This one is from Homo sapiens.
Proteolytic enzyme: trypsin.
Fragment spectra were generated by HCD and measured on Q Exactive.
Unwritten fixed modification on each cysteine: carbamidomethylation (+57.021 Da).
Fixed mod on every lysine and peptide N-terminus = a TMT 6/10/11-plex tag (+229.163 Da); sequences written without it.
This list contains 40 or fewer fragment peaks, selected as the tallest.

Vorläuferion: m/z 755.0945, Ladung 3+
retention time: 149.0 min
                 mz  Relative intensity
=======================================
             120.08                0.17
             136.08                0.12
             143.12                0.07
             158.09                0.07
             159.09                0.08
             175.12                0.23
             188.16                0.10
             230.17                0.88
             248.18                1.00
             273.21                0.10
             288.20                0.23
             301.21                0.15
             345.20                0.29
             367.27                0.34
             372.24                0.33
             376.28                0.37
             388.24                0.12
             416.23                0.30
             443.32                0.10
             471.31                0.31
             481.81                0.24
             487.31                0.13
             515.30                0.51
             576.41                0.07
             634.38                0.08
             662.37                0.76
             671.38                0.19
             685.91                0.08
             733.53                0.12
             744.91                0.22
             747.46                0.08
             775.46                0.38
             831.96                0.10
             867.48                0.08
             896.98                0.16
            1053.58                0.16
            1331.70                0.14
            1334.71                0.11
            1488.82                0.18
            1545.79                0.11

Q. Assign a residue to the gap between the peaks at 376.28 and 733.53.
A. The gap equals 357.25 and corresponds to lysine (K) with a TMT 6/10/11-plex tag, which has a residue mass of 357.26.

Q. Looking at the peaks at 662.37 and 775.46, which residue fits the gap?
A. gap=113.09; residue=leucine or isoleucine (L/I); residue mass=113.08

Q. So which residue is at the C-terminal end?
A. K, that is, lysine.

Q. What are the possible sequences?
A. DAVFIPAGWDNDKK
Confidence in the match: 0.99

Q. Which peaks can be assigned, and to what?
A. {"230.17": "cleaved tag", "662.37": "b4", "515.30": "b3", "775.46": "b5", "376.28": "y1", "367.27": "y2^2", "416.23": "b2", "345.20": "b1", "481.81": "y4^2", "744.91": "y9^2", "1488.82": "y9", "120.08": "imm. F", "487.31": "a3", "733.53": "y2", "388.24": "a2", "634.38": "a4", "159.09": "imm. W", "747.46": "a5"}

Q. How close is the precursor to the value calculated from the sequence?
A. That is an error of 0.0 ppm, since the calculated m/z is 755.0945.

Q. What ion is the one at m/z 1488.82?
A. The signal at m/z 1488.82 corresponds to y9, namely the last 9 residues (PAGWDNDKK), charge 1+.

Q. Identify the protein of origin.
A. Cytoplasmic dynein 1 light intermediate chain 1 (DYNC1LI1, Q9Y6G9), residues 319 to 332.

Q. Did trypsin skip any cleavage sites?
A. The sequence shows 1: after K13.